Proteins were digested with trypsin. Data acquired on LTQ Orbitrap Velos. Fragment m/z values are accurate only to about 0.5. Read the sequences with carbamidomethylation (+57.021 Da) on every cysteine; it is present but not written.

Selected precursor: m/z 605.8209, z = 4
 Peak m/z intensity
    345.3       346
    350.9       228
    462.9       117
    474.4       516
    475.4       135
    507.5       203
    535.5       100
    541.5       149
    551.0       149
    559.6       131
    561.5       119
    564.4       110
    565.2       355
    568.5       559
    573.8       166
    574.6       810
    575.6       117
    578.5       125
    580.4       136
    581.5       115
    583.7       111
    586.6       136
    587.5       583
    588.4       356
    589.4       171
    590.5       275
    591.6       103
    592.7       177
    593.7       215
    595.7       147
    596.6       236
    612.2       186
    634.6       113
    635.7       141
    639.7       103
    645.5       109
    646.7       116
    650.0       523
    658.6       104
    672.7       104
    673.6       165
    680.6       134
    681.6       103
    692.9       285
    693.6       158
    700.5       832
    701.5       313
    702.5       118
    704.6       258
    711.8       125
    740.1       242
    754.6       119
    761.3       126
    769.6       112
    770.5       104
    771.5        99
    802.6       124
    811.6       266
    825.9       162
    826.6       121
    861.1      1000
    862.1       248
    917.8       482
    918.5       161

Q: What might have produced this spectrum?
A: KQDDSPVTAADIAAHTVILEGLR, 0.99

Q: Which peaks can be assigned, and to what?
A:
345.3 y3
474.4 y4
475.4 y4 iso1
507.5 b10^2
565.2 b11^2
574.6 b17^3
587.5 y5
590.5 y11^2
650.0 b19^3
700.5 y6
701.5 y6 iso1
704.6 y13^2
740.1 y14^2
811.6 b16^2
861.1 b17^2
917.8 b18^2

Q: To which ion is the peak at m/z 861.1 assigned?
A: It is b17^2 at m/z 861.1: the first 17 residues (KQDDSPVTAADIAAHTV), charge 2+.